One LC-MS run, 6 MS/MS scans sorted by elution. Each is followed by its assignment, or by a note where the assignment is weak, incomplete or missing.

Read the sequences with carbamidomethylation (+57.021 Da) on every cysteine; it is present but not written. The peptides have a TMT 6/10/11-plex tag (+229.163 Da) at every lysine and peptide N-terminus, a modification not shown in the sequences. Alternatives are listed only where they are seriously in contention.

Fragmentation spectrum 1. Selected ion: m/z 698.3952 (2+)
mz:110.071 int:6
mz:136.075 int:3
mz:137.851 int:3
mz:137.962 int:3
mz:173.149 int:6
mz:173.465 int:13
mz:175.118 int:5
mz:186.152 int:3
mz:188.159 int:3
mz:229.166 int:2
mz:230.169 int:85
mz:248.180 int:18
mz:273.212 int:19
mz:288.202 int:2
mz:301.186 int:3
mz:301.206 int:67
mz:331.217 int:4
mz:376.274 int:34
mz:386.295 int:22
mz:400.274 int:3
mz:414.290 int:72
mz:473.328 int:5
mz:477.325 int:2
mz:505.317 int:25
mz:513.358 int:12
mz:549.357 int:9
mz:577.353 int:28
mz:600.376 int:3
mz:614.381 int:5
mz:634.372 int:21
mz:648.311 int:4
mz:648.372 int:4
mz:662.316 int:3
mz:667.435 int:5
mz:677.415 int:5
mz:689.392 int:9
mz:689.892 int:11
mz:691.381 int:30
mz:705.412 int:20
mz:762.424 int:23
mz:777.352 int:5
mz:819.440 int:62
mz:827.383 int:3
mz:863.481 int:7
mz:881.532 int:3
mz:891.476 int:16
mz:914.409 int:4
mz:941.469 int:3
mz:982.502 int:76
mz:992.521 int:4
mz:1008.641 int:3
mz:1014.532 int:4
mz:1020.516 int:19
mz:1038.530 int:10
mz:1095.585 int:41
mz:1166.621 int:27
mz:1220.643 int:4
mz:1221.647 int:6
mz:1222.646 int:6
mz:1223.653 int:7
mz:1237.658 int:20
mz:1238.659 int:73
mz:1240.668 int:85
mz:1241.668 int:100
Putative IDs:
* AIYGAGEEK [0.99]
Formula: C57[13C]8H104N12[15N]2O19; Precursor neutral mass: 1394.776 Da
Ions assigned:
whole tag 230.17
y7 982.50
b2 414.29
b1 301.21
y6 819.44
y8 1095.59
y1 376.27
y4 691.38
b3 577.35
y2 505.32
a2 386.30
b4 634.37
b5 705.41
b8 1020.52
a1 273.21
b7 891.48
parent-H2O++ 13C 689.89
parent-H2O++ 689.39
a3 549.36
a7 863.48
a5 677.42
a8 992.52
imm Y 136.08

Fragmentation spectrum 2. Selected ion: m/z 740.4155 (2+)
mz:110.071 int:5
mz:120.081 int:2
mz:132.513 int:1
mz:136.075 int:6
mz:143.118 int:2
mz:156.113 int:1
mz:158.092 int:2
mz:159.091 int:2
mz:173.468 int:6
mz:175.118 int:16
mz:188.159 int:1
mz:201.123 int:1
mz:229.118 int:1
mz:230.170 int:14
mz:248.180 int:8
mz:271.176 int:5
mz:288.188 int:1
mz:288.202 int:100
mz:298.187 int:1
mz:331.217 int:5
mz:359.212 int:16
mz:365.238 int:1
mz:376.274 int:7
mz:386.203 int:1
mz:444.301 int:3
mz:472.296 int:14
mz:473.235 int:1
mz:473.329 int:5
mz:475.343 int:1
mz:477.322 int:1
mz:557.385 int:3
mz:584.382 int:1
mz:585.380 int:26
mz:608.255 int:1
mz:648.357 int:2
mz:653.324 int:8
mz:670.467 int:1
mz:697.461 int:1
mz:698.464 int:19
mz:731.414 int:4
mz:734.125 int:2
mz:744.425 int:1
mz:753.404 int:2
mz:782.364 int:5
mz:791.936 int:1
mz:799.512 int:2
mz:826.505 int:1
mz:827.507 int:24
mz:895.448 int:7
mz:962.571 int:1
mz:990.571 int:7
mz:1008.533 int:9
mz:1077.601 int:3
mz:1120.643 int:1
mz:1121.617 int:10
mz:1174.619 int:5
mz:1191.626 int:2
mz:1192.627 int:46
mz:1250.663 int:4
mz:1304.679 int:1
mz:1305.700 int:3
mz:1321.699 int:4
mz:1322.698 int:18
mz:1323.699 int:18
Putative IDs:
* ELLIQ[Deamidated]YSDIR [0.99]
Formula: C64[13C]4H111N14[15N]O21; Precursor neutral mass: 1478.816 Da
Ions assigned:
y2 288.20
b8 1192.63
b3 585.38
b5 827.51
b4 698.46
b1 359.21
y1 175.12
whole tag 230.17
b2 472.30
y9 1121.62
y8 1008.53
y5 653.32
y7 895.45
b6 990.57
imm Y 136.08
a1 331.22
y2-NH3 271.18
b8-H2O 1174.62
y6 782.36
parent-H2O++ 731.41
a2 444.30
a3 557.39
b7 1077.60
b9 1305.70
a5 799.51
y1-NH3 158.09
a4 670.47
int(DI-CO) 201.12
a6 962.57
y3-NH3 386.20
int(DI) 229.12
y4-NH3 473.24

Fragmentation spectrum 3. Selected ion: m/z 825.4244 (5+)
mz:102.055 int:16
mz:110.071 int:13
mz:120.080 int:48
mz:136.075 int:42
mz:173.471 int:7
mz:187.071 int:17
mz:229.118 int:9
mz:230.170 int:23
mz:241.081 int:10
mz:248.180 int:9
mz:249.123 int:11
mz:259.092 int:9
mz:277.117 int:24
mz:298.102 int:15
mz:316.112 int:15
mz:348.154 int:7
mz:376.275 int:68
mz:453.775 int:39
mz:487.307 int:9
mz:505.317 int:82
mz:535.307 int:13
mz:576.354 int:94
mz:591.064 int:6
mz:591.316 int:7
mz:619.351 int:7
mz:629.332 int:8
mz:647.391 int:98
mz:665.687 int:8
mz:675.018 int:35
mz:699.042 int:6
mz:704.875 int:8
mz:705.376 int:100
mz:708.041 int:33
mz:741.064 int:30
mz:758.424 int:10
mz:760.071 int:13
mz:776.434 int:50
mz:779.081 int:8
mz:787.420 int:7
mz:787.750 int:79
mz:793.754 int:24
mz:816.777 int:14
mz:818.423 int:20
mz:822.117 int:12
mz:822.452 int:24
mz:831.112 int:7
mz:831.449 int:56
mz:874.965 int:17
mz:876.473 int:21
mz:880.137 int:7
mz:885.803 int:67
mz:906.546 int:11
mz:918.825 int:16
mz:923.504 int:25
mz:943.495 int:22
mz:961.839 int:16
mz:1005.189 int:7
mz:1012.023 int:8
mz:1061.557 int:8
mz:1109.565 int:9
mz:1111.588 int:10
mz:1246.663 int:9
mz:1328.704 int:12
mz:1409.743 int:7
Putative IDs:
* KFGDYPAGDPELHHVVGTLYVEEGEFEAAEK with an M+2 precursor [0.99]
Formula: C180[13C]12H285N40[15N]3O57; Precursor neutral mass: 4122.086 Da (M+2 peak)
Ions assigned:
b9++ 705.38
y4 647.39
y3 576.35
y2 505.32
y1 376.28
b20+++ 885.80
b19+++ 831.45
y5 776.43
imm F 120.08
imm Y 136.08
b4++ 453.78
b14+++ 675.02
b15+++ 708.04
b16+++ 741.06
y6 923.50
int(EF) 277.12
b18+++ 793.75
whole tag 230.17
b13++ 943.50
b11++ 818.42
int(EG) 187.07
b12++ 874.97
b21+++ 918.83
imm E 102.06
b22+++ 961.84
int(EEG-H2O) 298.10
int(EEG) 316.11
b5++ 535.31
imm H 110.07
b17+++ 760.07
int(EF-CO) 249.12
b4 906.55
int(EE-H2O) 241.08
y5-H2O 758.42
int(EE) 259.09
b19++ 1246.66
y2-H2O 487.31
y8 1109.57
int(VE) 229.12
b14++ 1012.02
b15++ 1061.56
b13+++ 629.33
int(FEA) 348.15
b9 1409.74
b7++ 619.35

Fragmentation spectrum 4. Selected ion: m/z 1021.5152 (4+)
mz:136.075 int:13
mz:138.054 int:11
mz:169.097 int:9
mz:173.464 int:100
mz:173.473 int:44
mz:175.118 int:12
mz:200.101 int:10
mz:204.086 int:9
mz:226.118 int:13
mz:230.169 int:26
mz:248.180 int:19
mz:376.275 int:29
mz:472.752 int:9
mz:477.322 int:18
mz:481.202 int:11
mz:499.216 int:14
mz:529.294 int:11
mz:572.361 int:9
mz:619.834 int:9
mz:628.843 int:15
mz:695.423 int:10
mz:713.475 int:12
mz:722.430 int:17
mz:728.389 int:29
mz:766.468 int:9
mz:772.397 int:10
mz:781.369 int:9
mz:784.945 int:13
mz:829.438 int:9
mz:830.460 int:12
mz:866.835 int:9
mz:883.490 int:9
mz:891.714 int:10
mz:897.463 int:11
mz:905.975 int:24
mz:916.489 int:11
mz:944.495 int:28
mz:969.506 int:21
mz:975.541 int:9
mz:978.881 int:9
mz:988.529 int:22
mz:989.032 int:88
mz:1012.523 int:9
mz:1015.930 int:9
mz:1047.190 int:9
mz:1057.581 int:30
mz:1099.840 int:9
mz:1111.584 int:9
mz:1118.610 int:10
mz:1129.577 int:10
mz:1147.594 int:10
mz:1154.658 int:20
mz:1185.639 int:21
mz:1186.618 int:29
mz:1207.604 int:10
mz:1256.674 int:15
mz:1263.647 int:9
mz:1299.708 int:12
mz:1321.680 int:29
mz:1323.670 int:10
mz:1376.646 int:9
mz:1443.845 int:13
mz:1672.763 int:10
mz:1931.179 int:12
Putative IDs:
* QLTSGNNIQAQAFVPATNDPEYATPEEAEAAFTK with an M+1 precursor [0.85]
Formula: C174[13C]8H279N43[15N]2O61; Precursor neutral mass: 4082.032 Da (M+1 peak)
Ions assigned:
b8 1057.58
y1 376.28
y10 1321.68
b7 944.50
whole tag 230.17
b9 1185.64
y2 477.32
b10 1256.67
int(PATND) 499.22
imm Y 136.08
b6 830.46
y4 695.42
y9-NH3 1207.60
y5 766.47
b3 572.36

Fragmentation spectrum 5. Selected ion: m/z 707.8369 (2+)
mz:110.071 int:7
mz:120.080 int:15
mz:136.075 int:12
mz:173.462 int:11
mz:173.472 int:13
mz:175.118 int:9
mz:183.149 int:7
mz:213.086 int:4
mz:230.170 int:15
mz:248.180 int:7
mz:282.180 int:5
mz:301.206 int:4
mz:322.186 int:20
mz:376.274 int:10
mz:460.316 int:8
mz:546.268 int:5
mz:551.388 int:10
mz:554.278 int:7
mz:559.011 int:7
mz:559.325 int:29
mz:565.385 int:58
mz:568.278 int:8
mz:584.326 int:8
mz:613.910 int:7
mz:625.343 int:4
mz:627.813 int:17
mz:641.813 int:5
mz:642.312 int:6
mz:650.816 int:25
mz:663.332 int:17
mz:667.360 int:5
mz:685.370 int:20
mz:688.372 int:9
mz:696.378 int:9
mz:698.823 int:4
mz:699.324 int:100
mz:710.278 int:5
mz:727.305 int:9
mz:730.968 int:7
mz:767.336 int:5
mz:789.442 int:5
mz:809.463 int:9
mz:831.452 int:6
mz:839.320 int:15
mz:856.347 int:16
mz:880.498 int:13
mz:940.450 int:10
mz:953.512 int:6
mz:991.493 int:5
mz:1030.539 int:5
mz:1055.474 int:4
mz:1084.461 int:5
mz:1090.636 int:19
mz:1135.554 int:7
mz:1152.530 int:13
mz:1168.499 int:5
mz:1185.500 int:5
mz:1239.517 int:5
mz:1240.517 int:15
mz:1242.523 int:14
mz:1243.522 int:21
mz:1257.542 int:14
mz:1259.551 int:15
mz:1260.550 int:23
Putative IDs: no peptide assigned
Precursor neutral mass: 1413.659 Da

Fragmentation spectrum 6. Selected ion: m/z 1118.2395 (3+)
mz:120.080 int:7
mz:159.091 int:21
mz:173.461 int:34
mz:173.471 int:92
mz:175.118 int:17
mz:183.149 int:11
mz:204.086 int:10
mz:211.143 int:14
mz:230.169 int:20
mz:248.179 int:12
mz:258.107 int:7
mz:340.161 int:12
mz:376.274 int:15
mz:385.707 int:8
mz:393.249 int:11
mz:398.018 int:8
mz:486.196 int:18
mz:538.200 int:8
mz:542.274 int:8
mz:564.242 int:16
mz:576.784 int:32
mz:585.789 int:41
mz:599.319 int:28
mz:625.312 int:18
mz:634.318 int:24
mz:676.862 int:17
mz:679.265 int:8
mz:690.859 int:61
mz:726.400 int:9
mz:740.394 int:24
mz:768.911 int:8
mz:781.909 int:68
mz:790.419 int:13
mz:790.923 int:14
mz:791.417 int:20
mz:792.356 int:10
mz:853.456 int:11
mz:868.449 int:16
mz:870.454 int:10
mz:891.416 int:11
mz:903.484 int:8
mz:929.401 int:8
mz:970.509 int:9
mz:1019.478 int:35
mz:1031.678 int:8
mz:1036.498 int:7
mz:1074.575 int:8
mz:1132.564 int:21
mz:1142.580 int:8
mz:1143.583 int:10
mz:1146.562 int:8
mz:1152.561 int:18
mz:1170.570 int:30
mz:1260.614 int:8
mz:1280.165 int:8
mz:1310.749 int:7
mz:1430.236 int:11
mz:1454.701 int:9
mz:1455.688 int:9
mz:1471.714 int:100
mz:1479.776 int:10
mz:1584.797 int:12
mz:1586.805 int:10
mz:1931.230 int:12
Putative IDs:
* TMHPTATGGSPIVTWLPNQLGAVLDEMER with an M+2 precursor [0.99]
Formula: C144[13C]4H237N38[15N]O45S2; Precursor neutral mass: 3351.697 Da (M+2 peak)
Ions assigned:
y13 1471.71
b14-H2O++ 781.91
b12++ 690.86
b10++ 585.79
y9 1019.48
b10-H2O++ 576.78
b10 1170.57
b3 599.32
b13++ 740.39
b11++ 634.32
imm W 159.09
y10 1132.56
whole tag 230.17
b10-H2O 1152.56
b11-H2O++ 625.31
y1 175.12
b6 868.45
y4 564.24
b14++ 790.92
int(PI) 211.14
int(PNQ) 340.16
y14 1584.80
y7 891.42
int(PI-CO) 183.15
b13 1479.78
a10 13C 1143.58
y6 792.36
y13-NH3 1454.70
b9++ 542.27
a10 1142.58
y5 679.27
b23++ 1280.17
y11 1260.61

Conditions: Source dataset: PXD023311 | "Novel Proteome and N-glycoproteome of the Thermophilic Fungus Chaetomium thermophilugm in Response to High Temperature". Species: Thermochaetoides thermophila. Sample conditions: strain: CGMCC 3.17990; material: mycelium; medium: CCM medium; time: 3 days growth; temperature: 30, 50 and 55 °C mixed in one TMT set; fraction: 11. Protein digestion was performed with trypsin. Instrument and fragmentation method: Q Exactive Plus, HCD.